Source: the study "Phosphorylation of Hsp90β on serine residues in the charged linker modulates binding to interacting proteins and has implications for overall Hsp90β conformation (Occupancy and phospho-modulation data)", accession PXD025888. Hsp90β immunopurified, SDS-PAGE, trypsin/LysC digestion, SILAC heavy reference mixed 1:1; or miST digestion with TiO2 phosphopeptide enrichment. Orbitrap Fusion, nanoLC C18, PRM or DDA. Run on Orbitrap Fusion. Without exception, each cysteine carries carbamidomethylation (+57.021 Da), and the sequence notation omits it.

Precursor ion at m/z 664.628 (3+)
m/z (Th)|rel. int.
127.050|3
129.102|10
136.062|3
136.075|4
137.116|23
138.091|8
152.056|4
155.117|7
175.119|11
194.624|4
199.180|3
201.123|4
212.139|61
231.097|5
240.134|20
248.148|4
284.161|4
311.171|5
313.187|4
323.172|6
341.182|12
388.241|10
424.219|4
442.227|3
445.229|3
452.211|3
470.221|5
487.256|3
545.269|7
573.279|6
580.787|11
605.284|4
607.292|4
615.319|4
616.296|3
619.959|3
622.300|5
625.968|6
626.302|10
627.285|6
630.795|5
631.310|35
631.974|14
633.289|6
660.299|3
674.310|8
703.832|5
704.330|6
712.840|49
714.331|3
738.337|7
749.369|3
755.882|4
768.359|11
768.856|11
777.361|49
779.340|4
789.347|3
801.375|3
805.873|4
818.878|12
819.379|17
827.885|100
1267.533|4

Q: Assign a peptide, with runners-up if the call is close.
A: GS[Phospho]ITEYTAAEEKEDGRR
Confidence: 0.95
Alternatives: n/a

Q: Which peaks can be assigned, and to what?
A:
m/z 127.050: b2-H3PO4
m/z 136.075: Y immonium
m/z 175.119: y1
m/z 194.624: y3 2+
m/z 231.097: TE internal
m/z 240.134: b3-H3PO4
m/z 341.182: b4-H3PO4
m/z 388.241: y3
m/z 445.229: y7 2+
m/z 470.221: b5-H3PO4
m/z 545.269: y9 2+
m/z 580.787: y10 2+
m/z 622.300: y11-H2O 2+
m/z 631.310: y11 2+
m/z 631.974: p-H3PO4 3+
m/z 633.289: b6-H3PO4
m/z 703.832: y12-H2O 2+
m/z 704.330: y12-NH3 2+
m/z 712.840: y12 2+
m/z 768.359: y13-H2O 2+
m/z 768.856: y13-NH3 2+
m/z 777.361: y13 2+
m/z 818.878: y14-H2O 2+
m/z 819.379: y14-NH3 2+
m/z 827.885: y14 2+

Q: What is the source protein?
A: BCL2/adenovirus E1B 19 kDa protein-interacting protein 2 (BNIP2, Q12982), residues 113 to 129.

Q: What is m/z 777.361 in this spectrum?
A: It is y13 2+ at m/z 777.361: the last 13 residues (EYTAAEEKEDGRR), charge 2+.